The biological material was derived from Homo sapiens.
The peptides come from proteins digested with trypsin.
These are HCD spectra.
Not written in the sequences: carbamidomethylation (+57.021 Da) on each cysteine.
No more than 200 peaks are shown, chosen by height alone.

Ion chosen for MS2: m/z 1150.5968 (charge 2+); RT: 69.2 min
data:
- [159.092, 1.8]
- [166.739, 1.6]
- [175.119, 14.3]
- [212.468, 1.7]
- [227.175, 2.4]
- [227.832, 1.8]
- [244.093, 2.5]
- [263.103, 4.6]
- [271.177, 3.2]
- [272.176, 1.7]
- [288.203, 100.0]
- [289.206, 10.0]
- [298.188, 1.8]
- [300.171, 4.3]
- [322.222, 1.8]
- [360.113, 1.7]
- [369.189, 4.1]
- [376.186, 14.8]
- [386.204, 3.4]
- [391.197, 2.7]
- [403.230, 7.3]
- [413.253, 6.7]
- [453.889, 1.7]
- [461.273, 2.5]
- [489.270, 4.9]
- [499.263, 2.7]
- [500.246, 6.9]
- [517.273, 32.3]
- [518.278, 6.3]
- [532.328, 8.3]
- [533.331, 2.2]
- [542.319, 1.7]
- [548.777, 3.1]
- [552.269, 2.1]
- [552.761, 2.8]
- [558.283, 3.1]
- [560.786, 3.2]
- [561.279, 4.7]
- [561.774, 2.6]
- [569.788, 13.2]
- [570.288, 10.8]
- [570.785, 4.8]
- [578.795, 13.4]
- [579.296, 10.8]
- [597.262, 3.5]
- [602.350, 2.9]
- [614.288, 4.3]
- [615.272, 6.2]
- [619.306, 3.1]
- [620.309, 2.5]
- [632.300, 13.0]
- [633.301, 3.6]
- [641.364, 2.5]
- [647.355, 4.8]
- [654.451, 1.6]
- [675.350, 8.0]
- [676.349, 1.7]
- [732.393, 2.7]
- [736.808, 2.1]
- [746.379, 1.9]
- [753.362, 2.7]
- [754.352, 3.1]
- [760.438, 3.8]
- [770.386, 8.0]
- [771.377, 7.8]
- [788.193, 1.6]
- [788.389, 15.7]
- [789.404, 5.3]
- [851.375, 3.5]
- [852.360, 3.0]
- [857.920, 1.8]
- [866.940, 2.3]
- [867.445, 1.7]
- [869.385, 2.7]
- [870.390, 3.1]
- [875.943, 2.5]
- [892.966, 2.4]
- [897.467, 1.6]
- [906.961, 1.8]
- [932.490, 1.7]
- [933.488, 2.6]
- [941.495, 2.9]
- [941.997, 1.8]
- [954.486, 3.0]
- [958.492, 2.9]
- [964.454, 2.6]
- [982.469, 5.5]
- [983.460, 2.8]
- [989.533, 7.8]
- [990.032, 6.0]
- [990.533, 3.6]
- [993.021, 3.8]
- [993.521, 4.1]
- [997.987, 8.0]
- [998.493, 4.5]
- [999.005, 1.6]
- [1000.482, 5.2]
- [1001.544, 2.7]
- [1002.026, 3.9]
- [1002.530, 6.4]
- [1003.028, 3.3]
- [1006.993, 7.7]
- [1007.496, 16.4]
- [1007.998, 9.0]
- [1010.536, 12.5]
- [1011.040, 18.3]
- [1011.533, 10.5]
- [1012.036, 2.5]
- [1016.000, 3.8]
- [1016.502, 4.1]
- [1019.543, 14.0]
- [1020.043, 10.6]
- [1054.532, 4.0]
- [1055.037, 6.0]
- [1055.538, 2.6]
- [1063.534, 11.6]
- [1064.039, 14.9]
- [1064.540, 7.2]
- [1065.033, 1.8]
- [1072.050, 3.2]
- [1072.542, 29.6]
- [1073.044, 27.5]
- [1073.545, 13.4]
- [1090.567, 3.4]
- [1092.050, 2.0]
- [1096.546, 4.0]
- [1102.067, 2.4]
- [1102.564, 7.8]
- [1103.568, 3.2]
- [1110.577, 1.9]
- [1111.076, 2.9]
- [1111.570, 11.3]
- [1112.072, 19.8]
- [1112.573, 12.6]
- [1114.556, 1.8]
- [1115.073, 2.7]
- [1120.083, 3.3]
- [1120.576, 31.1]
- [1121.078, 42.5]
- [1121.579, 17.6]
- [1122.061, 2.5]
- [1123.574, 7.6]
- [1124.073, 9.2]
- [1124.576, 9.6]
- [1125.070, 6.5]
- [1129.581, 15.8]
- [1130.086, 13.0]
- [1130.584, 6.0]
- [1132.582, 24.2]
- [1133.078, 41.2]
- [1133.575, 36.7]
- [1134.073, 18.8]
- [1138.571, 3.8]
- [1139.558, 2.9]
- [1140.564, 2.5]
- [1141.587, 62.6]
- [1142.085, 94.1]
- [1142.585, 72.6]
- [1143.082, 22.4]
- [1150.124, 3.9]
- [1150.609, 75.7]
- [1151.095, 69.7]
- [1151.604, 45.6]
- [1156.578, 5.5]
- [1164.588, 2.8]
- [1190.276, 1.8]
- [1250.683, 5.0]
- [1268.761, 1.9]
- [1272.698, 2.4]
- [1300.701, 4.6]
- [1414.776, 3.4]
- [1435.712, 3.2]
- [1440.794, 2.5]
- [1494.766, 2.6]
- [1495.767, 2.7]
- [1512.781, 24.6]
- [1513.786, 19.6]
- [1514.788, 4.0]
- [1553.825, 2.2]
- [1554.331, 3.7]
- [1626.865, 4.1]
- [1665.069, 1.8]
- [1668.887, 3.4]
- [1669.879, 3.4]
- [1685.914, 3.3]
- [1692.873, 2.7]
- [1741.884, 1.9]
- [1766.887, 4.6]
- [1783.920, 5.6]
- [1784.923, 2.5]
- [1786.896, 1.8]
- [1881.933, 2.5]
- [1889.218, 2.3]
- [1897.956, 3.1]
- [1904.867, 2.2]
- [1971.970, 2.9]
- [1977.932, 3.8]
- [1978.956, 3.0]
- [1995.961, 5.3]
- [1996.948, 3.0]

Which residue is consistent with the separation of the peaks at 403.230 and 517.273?
A difference of 114.043 is observed; it matches asparagine (N), residue mass 114.043.

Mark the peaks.
175.119 -> y1+, 288.203 -> y2+, 403.230 -> y3+, 517.273 -> y4+, 632.300 -> y5+, 1000.482 -> y8+, 1156.578 -> y9+, 578.795 -> y9++, 1019.543 -> y16++, 263.103 -> b2+, 376.186 -> b3+, 489.270 -> b4+, 675.350 -> b5+, 1300.701 -> b10+, 1512.781 -> b12+, 1668.887 -> b13+, 1783.920 -> b14+, 1897.956 -> b15+, 1006.993 -> b16++, 1063.534 -> b17++, 271.177 -> y2-NH3+, 386.204 -> y3-NH3+, 499.263 -> y4-H2O+, 500.246 -> y4-NH3+, 614.288 -> y5-H2O+, 615.272 -> y5-NH3+, 770.386 -> y6-H2O+, 771.377 -> y6-NH3+, 982.469 -> y8-H2O+, 983.460 -> y8-NH3+, 1138.571 -> y9-H2O+, 1139.558 -> y9-NH3+, 569.788 -> y9-H2O++, 954.486 -> y15-NH3++, 1010.536 -> y16-H2O++, 1011.040 -> y16-NH3++, 1494.766 -> b12-H2O+, 1495.767 -> b12-NH3+, 1766.887 -> b14-NH3+, 1995.961 -> b16-NH3+, 997.987 -> b16-H2O++, 1054.532 -> b17-H2O++, 461.273 -> a4+, 647.355 -> a5+, 1141.587 -> parent-H2O++, 227.175 -> internal-LL, 244.093 -> internal-QD, 272.176 -> internal-LW-CO, 300.171 -> internal-LW, 369.189 -> internal-DRP, 413.253 -> internal-LLW, 159.092 -> Imm-W, 289.206 -> y2+ 13C, 518.278 -> y4+ 13C, 570.288 -> y9-H2O++ 13C, 570.785 -> y9-H2O++ 13C2, 579.296 -> y9++ 13C, 633.301 -> y5+ 13C, 676.349 -> b5+ 13C, 998.493 -> b16-H2O++ 13C, 1007.496 -> b16++ 13C, 1007.998 -> b16++ 13C2, 1011.533 -> y16-NH3++ 13C, 1012.036 -> y16-NH3++ 13C2, 1020.043 -> y16++ 13C, 1055.037 -> b17-H2O++ 13C, 1055.538 -> b17-H2O++ 13C2, 1064.039 -> b17++ 13C, 1064.540 -> b17++ 13C2, 1065.033 -> b17++ 13C3, 1140.564 -> y9-NH3+ 13C, 1142.085 -> parent-H2O++ 13C, 1142.585 -> parent-H2O++ 13C2, 1143.082 -> parent-H2O++ 13C3, 1513.786 -> b12+ 13C, 1514.788 -> b12+ 13C2, 1669.879 -> b13+ 13C, 1784.923 -> b14+ 13C, 1996.948 -> b16-NH3+ 13C

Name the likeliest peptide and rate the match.
FDLLWLIQDRPDRDNDLR
Probability: 99%

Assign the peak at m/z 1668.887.
m/z 1668.887 corresponds to b13+, i.e. the first 13 residues (FDLLWLIQDRPDR), charge 1+.

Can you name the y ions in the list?
y1, y2, y3, y4, y5, y8, y9 and y16.

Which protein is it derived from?
DNA replication licensing factor MCM7 (MCM7, P33993), residues 515 to 532.

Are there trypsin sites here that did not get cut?
n = 1; after R13.